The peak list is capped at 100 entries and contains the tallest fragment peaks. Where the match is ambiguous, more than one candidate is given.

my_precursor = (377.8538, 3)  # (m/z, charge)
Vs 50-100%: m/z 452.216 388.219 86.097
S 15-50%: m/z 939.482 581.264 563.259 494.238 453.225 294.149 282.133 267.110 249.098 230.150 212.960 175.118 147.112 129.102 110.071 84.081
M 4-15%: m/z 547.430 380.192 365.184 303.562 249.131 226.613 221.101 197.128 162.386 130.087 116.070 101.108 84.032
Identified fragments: 84.08 [immonium K-NH3], 86.10 [immonium L/I], 101.11 [immonium K], 110.07 [immonium H], 129.10 [y1-H2O+], 130.09 [y1-NH3+], 147.11 [y1+], 226.61 [y4++], 230.15 [y2-CH4SO+], 249.10 [b2-H2O+], 267.11 [b2+], 282.13 [b5-H2O++], 294.15 [y2+], 365.18 [y3+], 380.19 [b3+], 388.22 [y4-CH4SO+], 452.22 [y4+], 494.24 [b4+], 563.26 [b5-H2O+], 581.26 [b5+]
Candidate sequences: {"EHINSVSAM(+15.99)K": 0.99}
Mods: oxidation on M9
Monoisotopic mass: 1130.5390 Da
Protein match: Cytoplasmic dynein 1 heavy chain 1 (DYNC1H1, E1BDX8)
Location: 1524-1533
Organism: Bos taurus
Precursor neutral mass: 1130.540 Da

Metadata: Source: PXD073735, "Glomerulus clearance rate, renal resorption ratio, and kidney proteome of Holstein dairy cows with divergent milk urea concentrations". Taxonomy: Bos taurus. Experimental condition: strain: German Holstein; material: kidney cortex and medulla; medium: total mixed ration, 15% crude protein. Enzyme: trypsin. What were the spectra measured on? Q Exactive HF.